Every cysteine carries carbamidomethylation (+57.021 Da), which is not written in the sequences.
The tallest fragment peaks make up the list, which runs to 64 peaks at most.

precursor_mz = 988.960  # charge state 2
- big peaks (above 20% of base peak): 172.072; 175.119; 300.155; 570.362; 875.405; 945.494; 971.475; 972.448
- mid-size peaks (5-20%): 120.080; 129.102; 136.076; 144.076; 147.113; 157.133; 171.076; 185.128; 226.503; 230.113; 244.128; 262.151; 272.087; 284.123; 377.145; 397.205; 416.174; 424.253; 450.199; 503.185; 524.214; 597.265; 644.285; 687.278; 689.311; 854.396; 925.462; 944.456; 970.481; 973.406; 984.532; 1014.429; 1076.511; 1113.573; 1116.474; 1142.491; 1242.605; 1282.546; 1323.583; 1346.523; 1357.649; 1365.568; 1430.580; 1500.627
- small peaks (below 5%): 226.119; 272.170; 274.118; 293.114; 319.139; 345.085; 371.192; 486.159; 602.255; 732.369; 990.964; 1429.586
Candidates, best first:
  (+43.01)-QFDSVDEEADVEPPTKK, 90%
Modified residues: carbamylation on the N-terminus
Elemental formula: C84H129N21O34
Explained intensity: 21%
Bonds covered: 8 of 16
Protein match: Zuotin (zuo1, A0ABP0B8J0)
Measured neutral mass: 1975.905 Da
Order taken from the database: D3-V5, A9-E12, P13-K16
Ions assigned:
- 147.113: y1
- 570.362: y5
- 984.532: y9
- 1113.573: y10
- 1242.605: y11
- 1357.649: y12
- 172.072: b1
- 319.139: b2
- 129.102: y1-H2O
- 503.185: b4-H2O
- 602.255: b5-H2O
- 144.076: a1
- 120.080: imm F

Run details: In terms of species, the sample is from Sporothrix sp. The peptides come from proteins digested with trypsin. Instrument: Orbitrap Exploris 480 (fragmentation by HCD).